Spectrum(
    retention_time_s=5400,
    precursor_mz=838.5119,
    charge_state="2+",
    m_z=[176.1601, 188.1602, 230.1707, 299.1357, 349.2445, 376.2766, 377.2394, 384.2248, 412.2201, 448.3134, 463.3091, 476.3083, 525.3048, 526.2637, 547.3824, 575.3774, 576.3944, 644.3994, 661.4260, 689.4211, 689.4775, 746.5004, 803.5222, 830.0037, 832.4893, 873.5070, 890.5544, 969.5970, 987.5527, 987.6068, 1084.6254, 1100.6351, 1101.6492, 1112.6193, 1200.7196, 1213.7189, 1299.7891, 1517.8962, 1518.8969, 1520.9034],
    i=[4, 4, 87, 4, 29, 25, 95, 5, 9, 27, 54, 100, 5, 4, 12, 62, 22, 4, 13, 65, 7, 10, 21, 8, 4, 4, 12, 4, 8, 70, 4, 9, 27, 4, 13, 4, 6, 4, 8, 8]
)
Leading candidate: (+229.16)-FVVNPSGGLISK(+229.16)
How sure: secure
Chemical formula: C72[13C]8H132N16[15N]2O20; Monoisotopic mass: 1675.0074 Da; Precursor error: +1.1 ppm; Bond coverage: 11 of 11
Peak identities: 230.1707 -> intact tag; 299.1357 -> NPS internal; 349.2445 -> a1; 376.2766 -> y1; 377.2394 -> b1; 412.2201 -> PSGGL internal; 448.3134 -> a2; 463.3091 -> y2; 476.3083 -> b2; 525.3048 -> PSGGLI internal; 547.3824 -> a3; 575.3774 -> b3; 576.3944 -> y3; 661.4260 -> a4; 689.4211 -> b4; 689.4775 -> y4; 746.5004 -> y5; 803.5222 -> y6; 830.0037 -> parent-NH3++; 873.5070 -> b6; 890.5544 -> y7; 969.5970 -> y8-H2O; 987.5527 -> b8; 987.6068 -> y8; 1084.6254 -> y9-NH3; 1100.6351 -> b9; 1101.6492 -> y9; 1200.7196 -> y10; 1213.7189 -> b10; 1299.7891 -> y11

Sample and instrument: Derived from Drosophila melanogaster. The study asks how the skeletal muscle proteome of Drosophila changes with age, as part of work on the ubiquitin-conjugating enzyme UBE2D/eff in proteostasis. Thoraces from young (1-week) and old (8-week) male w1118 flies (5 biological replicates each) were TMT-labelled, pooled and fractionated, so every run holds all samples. The sample: run type: fraction series; strain: w1118; material: thorax (skeletal muscle), male; mixed conditions: age 1 week and 8 weeks; fraction: 15. The digesting enzyme was trypsin. Setup: Orbitrap Fusion, HCD.